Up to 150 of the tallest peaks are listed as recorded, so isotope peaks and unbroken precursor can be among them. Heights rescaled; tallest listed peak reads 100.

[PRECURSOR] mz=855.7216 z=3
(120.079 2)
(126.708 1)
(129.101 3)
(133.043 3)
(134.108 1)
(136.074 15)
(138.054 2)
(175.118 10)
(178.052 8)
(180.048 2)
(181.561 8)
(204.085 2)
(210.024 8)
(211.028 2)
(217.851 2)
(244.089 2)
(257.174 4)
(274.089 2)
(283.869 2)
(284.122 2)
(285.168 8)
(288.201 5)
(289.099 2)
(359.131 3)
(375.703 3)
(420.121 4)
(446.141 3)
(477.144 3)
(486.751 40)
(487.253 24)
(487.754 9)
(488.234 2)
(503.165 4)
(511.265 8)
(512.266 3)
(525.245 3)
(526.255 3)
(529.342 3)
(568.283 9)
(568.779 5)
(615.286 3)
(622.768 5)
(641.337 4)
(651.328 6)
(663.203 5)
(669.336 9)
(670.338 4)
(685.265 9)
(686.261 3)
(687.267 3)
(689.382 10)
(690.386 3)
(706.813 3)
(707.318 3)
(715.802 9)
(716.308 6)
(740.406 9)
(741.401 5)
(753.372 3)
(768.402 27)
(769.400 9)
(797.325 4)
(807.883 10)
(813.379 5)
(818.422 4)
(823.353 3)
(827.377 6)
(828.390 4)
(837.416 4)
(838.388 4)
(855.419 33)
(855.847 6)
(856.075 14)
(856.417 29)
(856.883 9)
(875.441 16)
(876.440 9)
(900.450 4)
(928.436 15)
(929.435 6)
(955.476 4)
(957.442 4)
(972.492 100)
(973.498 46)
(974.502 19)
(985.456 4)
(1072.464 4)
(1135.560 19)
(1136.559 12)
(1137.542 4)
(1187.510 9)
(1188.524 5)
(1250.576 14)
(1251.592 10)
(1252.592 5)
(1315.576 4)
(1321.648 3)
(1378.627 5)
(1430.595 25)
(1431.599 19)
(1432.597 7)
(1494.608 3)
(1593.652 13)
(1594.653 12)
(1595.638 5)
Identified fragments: 133.043 immonium C(cam), 136.074 immonium Y, 175.118 y1, 257.174 a3, 284.122 int. PEG, 285.168 b3, 288.201 y2, 375.703 b8-H2O++, 420.121 int. C(cam)GSD, 486.751 y8++, 487.253 y8++ isotope, 487.754 y8++ 2nd isotope, 511.265 b5, 512.266 b5 isotope, 529.342 y4, 568.283 b6, 622.768 b13++, 641.337 a7, 651.328 b7-H2O, 669.336 b7, 670.338 b7 isotope, 689.382 y5, 690.386 y5 isotope, 715.802 b15++, 716.308 b15++ isotope, 740.406 a8, 768.402 b8, 769.400 b8 isotope, 797.325 b16++, 818.422 y6, 875.441 y7, 876.440 y7 isotope, 928.436 b9, 929.435 b9 isotope, 955.476 y8-NH3, 972.492 y8, 973.498 y8 isotope, 974.502 y8 2nd isotope, 985.456 b10, 1072.464 b11, 1135.560 y9, 1136.559 y9 isotope, 1187.510 b12, 1188.524 b12 isotope, 1250.576 y10, 1315.576 b14, 1378.627 y12, 1430.595 b15, 1431.599 b15 isotope, 1432.597 b15 2nd isotope, 1593.652 b16, 1594.653 b16 isotope
What it could be:
1. RGAPEGTVC(cam)GSDGADYPGEC(cam)QLLR: very high
Explained intensity: 69%; Bond coverage: 19 of 23; Taxon: Homo sapiens

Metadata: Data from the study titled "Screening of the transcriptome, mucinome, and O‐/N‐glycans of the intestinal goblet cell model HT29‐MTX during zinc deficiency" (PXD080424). The sample comes from Homo sapiens. Enzyme used for proteolysis: trypsin. Instrument: Orbitrap Eclipse; fragmentation: HCD.